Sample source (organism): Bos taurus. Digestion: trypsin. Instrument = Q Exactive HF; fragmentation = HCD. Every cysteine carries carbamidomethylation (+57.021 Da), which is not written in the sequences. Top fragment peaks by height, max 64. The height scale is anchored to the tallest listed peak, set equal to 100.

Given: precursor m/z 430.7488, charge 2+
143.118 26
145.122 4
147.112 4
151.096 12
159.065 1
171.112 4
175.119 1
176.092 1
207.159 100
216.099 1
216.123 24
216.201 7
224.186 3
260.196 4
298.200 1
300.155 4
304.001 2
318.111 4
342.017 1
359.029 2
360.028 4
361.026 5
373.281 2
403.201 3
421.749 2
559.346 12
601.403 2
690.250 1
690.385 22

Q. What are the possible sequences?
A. GLMGEIIK (confidence 99%)

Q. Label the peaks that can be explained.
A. {"147.112": "y1", "260.196": "y2", "373.281": "y3", "559.346": "y5", "690.385": "y6", "171.112": "b2", "143.118": "a2", "421.749": "precursor-H2O^2", "300.155": "int. GEI", "318.111": "int. MGE"}